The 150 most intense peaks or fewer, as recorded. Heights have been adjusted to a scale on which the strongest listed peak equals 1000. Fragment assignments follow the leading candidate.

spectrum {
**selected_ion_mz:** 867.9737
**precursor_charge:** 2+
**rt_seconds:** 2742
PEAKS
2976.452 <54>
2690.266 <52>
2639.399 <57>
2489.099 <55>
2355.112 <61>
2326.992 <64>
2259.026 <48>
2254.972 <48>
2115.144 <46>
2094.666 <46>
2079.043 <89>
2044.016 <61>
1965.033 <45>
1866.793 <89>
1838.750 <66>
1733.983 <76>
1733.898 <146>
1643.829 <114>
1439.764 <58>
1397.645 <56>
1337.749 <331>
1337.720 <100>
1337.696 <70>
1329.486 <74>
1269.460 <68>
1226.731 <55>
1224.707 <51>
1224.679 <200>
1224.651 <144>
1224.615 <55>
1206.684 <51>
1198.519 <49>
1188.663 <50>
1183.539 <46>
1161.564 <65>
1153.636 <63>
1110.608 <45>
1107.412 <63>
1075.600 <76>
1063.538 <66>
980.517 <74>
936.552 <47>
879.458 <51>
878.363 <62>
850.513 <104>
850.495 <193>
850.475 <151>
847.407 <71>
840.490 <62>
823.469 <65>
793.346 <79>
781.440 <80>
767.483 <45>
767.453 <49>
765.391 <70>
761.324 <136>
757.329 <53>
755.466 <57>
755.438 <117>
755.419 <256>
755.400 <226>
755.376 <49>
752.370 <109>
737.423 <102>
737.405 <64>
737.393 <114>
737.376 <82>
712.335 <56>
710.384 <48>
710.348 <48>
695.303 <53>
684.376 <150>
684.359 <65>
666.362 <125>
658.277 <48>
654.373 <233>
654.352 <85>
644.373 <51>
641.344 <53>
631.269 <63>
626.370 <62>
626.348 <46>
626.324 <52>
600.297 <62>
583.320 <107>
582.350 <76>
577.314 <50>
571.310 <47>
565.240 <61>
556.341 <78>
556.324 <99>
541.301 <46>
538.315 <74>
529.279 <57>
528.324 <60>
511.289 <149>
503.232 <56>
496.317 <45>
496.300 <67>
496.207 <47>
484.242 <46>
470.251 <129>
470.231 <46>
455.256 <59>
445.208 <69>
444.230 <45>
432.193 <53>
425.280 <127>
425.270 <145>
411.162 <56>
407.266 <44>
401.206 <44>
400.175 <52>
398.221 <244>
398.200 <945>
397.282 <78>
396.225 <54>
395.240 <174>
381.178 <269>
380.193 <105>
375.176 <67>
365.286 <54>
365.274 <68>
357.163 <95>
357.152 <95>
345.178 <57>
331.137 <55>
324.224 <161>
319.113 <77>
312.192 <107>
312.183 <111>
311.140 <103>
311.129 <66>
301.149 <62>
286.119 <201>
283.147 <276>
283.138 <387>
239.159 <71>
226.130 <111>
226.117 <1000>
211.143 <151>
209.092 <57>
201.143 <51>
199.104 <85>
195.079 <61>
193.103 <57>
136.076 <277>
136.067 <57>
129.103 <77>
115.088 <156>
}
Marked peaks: 301.149: y3 | 398.200: y4 | 511.289: y5 | 980.517: y10 | 199.104: b2 | 312.192: b3 | 425.280: b4 | 556.324: b5 | 684.376: b6 | 755.419: b7 | 1153.636: b11 | 1224.651: b12 | 1337.720: b13 | 283.138: y3-H2O | 380.193: y4-H2O | 381.178: y4-NH3 | 407.266: b4-H2O | 538.315: b5-H2O | 666.362: b6-H2O | 737.405: b7-H2O | 850.495: b8-H2O | 1206.684: b12-H2O | 397.282: a4 | 528.324: a5 | 286.119: internal PMG | 324.224: internal PLL | 357.163: internal PMGA | 396.225: internal LPQG | 444.230: internal LMQA | 470.251: internal PMGAL | 583.320: internal PLLMQ | 654.373: internal PLLMQA
Candidate: TPLLMQALPMGALPQGP
Estimated confidence: confident, 99%
Molecular formula: C78H131N19O21S2; Protein's organism: Homo sapiens; Observed mass: 1733.933 Da; Residues the ladder does not order: T1-P2, L8-G11, Q15-P17

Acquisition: Source species: Homo sapiens. Sample conditions: run type: fraction series; strain: IHW09023; material: HLA-homozygous B lymphoblastoid cells; medium: RPMI with 15% fetal bovine serum and sodium pyruvate; extract: HLA-DQ-bound peptides (SPVL3 antibody affinity eluate); fraction: RP-HPLC fraction 26. Measurement was carried out with no protease digestion. The instrument in this experiment was TripleTOF 5600.